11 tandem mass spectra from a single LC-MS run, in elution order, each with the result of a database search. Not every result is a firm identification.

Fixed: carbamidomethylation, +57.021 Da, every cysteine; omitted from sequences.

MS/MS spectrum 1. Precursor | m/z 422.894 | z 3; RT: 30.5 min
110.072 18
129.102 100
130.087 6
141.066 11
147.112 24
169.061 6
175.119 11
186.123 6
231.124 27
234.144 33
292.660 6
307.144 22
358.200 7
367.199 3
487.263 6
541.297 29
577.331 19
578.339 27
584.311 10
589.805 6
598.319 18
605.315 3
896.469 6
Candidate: ANGKYKEIESK
Match probability: 0.99
Intensity explained: 59% | Bonds covered: 6 of 10 | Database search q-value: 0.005
Fragment matches:
129.102,y1-18
130.087,y1-17
147.112,y1
169.061,b2-17
234.144,y2
358.200,y6-18^2
541.297,y9^2
589.805,y10-17^2
598.319,y10^2
605.315,y5
896.469,y7

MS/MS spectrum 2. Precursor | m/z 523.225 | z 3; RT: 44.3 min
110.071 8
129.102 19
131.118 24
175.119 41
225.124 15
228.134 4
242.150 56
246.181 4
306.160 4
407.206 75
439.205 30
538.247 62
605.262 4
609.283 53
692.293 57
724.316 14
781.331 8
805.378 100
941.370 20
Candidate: EGNRTNDGDAMTMR
Match probability: 0.99
Intensity explained: 51% | Bonds covered: 7 of 13 | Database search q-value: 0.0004
Fragment matches:
175.119,y1
306.160,y2
407.206,y3
439.205,b4-18
538.247,y4
609.283,y5
724.316,y6
781.331,y7
941.370,b9-18

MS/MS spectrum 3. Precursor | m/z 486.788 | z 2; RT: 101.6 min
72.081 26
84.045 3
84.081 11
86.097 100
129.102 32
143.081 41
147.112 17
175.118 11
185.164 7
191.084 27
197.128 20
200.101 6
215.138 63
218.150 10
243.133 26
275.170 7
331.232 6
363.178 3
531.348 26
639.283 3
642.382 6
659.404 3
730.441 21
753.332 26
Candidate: ELAQSILAK
Match probability: 0.99
Intensity explained: 66% | Bonds covered: 6 of 8 | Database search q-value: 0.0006
Fragment matches:
84.045,imm(E-18)
84.081,imm(K-17)
86.097,imm(L/I)
129.102,y1-18
147.112,y1
200.101,internal AQ
215.138,a2
218.150,y2
243.133,b2
331.232,y3
531.348,y5
642.382,y6-17
659.404,y6
730.441,y7

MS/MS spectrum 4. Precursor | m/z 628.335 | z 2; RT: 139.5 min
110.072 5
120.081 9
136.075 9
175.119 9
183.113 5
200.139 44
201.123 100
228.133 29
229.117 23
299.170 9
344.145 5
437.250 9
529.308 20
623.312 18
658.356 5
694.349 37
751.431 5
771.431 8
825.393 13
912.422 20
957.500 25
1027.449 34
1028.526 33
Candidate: NLAGELEPLSGR
Match probability: 0.99
Intensity explained: 38% | Bonds covered: 6 of 11 | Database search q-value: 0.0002
Fragment matches:
175.119,y1
200.139,a2
228.133,b2
299.170,b3
529.308,y5
658.356,y6
771.431,y7
957.500,y9
1028.526,y10
Another precursor seems to contribute: DIDSMAADVYR, charge 2, m/z 628.28; its peaks: b2 229.117, b3 344.145, y3 437.250, y5 623.312, y6 694.349, y7 825.393, y8 912.422, y9 1027.449

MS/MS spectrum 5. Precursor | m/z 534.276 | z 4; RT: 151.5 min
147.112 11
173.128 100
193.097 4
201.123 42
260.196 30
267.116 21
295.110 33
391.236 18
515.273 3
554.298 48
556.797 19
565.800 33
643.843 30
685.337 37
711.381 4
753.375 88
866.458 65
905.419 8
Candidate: TGNKFERPVTVGYMYMLK
Match probability: 0.99
Intensity explained: 73% | Bonds covered: 9 of 17 | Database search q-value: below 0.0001
Fragment matches:
147.112,y1
173.128,internal VT-28
201.123,internal VT
260.196,y2
267.116,internal YM-28
295.110,internal YM
391.236,y3
515.273,b9^2
554.298,y4
556.797,b10-18^2
565.800,b10^2
643.843,b12^2
685.337,y5
905.419,y7

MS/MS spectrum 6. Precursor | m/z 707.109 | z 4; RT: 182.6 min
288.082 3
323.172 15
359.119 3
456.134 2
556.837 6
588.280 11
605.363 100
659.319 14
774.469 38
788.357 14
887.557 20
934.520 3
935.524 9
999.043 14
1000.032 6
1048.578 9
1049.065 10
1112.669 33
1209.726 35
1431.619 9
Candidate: ANNGDAWVQASGKDMAPPQISAEVLKK
Match probability: 0.50
Close rivals: ANNGDAWVEAAGKEMAPPQISAEVLKK as its M+1 isotope (0.05)
Fragment matches for the leading candidate:
323.172,internal PPQ
556.837,y10^2
605.363,y11^2
774.469,y7
887.557,y8
935.524,y18^2
1049.065,y20^2
1112.669,y10
1209.726,y11

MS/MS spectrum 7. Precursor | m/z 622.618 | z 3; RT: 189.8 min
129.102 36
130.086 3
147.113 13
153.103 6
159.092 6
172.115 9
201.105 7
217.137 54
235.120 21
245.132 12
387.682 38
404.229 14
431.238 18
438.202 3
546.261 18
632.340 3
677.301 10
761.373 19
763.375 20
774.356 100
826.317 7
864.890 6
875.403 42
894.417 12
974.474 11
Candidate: HPMTDFDKMMLDWAK
Match probability: 0.99
Intensity explained: 29% | Bonds covered: 7 of 14 | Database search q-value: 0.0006
Fragment matches:
129.102,y1-18
130.086,y1-17
147.113,y1
159.092,imm(W)
235.120,b2
404.229,y3
632.340,y5
763.375,y6
826.317,b7-18
864.890,y14^2
894.417,y7

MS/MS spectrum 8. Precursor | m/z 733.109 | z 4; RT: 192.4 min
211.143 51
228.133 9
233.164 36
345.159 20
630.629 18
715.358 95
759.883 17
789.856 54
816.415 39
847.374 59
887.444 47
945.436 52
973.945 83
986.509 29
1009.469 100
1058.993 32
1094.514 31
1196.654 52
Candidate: GGLAAVCLAVAGPVDGDEFRFTNNHWR
Match probability: 0.90
Intensity explained: 56% | Bonds covered: 8 of 26 | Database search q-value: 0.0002
Fragment matches:
228.133,b3
345.159,internal CLA
630.629,y15^3
789.856,y12^2
847.374,y13^2
945.436,y15^2
973.945,y16^2
1009.469,y17^2
1058.993,y18^2
1094.514,y19^2
Another precursor seems to contribute: FINTMTQKPTVEQLVPLVATPDQDLK, charge 4, m/z 732.39; its peaks: y6 715.358, y8 887.444, y9 986.509, y11 1196.654

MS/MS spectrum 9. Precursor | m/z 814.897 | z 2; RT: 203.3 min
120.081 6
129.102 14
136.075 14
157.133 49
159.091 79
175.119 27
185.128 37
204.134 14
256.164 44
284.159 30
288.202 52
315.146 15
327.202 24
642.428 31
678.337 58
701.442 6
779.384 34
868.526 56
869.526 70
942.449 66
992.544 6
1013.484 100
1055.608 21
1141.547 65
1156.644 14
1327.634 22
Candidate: STIWQAYTPQMFR
Match probability: 0.99
Intensity explained: 54% | Bonds covered: 7 of 12 | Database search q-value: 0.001
Fragment matches:
120.081,imm(F)
136.075,imm(Y)
159.091,imm(W)
175.119,y1
284.159,b3-18
315.146,internal WQ
678.337,y5
779.384,y6
942.449,y7
1013.484,y8
1141.547,y9
1327.634,y10

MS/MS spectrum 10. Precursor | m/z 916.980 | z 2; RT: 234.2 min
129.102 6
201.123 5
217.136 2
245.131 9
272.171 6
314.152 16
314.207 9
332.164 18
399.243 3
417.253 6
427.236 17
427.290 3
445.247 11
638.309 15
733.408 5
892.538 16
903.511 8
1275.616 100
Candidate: LMSLIPCDGIGMSLLGR
Match probability: 0.90
Intensity explained: 87% | Bonds covered: 6 of 16 | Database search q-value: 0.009
Fragment matches:
201.123,internal SL
217.136,a2
245.131,b2
314.152,b3-18
314.207,internal SLI
332.164,b3
417.253,a4
427.236,b4-18
445.247,b4
638.309,y12^2
733.408,y7
903.511,y9
1275.616,y12

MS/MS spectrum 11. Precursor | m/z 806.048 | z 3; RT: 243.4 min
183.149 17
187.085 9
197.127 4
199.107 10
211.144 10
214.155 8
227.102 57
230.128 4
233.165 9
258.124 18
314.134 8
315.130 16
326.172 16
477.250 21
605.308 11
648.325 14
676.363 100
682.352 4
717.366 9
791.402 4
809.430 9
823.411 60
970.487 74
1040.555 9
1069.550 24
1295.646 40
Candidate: AWQDASVEFSPEVFFAQAQMK
Match probability: 0.90
Intensity explained: 66% | Bonds covered: 7 of 20 | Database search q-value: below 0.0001
Fragment matches:
199.107,internal PE-28
227.102,internal PE
230.128,a2
258.124,b2
314.134,internal SPE
315.130,internal QDA
326.172,internal PEV
477.250,y4
605.308,y5
648.325,y11^2
823.411,y7
970.487,y8
1069.550,y9
1295.646,y11

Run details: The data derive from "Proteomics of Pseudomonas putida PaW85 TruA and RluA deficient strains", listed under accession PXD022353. Taxon: Pseudomonas putida KT2440. Conditions of this sample: strain: PaW85 (KT2440 isogenic); material: whole cells; genotype: truA deletion; medium: M9 glucose + casamino acids; time: mid-log phase. Peptides were produced with trypsin as the protease. MS used: LTQ Orbitrap XL.